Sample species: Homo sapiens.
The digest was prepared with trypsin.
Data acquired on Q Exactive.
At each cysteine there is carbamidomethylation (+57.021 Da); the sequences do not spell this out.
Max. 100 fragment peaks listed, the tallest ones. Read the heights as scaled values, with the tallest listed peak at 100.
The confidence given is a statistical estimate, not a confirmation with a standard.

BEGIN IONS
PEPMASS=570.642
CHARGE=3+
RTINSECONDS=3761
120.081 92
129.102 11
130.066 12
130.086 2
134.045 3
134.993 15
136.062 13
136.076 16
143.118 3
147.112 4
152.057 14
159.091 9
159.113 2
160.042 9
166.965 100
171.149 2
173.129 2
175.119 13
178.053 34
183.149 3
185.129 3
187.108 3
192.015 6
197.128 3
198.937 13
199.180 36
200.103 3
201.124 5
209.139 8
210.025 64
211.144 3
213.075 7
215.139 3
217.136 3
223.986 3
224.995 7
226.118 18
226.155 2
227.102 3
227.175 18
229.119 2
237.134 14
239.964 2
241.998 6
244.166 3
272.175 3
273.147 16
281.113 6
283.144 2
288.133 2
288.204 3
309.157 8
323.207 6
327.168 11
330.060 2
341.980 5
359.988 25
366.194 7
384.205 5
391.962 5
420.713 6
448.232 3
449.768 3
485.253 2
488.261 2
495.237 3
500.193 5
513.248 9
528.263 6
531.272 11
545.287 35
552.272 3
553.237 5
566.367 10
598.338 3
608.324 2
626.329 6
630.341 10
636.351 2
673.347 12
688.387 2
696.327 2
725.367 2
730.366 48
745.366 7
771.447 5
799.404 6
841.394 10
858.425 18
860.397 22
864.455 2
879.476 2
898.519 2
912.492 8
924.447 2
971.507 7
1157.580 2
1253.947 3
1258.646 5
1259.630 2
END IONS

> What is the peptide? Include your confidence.
  LLPQTWLQGGAPCLR [99%]

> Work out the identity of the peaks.
- 175.119: y1
- 288.204: y2
- 448.232: y3
- 545.287: y4
- 273.147: y4²⁺
- 673.347: y6
- 730.366: y7
- 858.425: y8
- 971.507: y9
- 1157.580: y10
- 1258.646: y11
- 227.175: b2
- 528.263: y4-NH3
- 841.394: y8-NH3
- 199.180: a2
- 226.118: GAP internal
- 309.157: PQT-H2O internal
- 327.168: PQT internal
- 485.253: WLQG internal
- 513.248: PQTW internal
- 626.329: PQTWL internal
- 159.091: imm. W

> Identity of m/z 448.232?
Identity of m/z 448.232: y3 - the last 3 residues (CLR), charge 1+.